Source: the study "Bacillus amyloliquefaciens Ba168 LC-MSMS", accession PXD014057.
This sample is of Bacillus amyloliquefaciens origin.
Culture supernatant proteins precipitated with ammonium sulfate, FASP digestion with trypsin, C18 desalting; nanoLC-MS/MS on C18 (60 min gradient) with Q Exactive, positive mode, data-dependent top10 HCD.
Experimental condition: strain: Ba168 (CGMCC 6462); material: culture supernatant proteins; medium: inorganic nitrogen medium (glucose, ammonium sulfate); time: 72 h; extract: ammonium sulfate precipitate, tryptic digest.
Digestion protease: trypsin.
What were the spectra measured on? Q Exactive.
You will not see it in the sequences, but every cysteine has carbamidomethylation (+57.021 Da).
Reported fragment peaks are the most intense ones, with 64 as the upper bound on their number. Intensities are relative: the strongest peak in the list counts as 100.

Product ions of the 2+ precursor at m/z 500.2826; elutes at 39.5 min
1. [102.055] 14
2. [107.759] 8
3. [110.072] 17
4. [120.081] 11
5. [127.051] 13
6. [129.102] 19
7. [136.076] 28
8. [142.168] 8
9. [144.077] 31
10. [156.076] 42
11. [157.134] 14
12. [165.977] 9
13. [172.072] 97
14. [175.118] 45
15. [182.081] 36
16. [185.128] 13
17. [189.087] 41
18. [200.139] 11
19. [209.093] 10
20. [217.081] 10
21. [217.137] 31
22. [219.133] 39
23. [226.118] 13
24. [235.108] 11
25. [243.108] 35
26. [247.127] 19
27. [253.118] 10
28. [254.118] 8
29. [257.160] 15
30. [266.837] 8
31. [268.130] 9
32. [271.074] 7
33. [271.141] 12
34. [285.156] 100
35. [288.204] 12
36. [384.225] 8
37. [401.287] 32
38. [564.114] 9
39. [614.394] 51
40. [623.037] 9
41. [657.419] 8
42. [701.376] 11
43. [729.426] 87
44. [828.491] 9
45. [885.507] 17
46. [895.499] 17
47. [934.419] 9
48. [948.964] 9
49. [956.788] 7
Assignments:
y(1) +R: 175.118
y(2) +I: 288.204
y(3) +I: 401.287
y(5) +NV: 614.394
y(6) +D: 729.426
y(7) +V: 828.491
y(8) +G: 885.507
b(2) +NG: 172.072
b(3) +V: 271.141
b(3)-NH3: 254.118
a(2): 144.077
Interpretation: NGVDNVIIR [confident, 99%]
PTMs: none | Molecular formula: C42H74N14O14 | Theoretical neutral mass: 998.5509 Da | Mass error: -0.2 ppm | Observed mass: 998.551 Da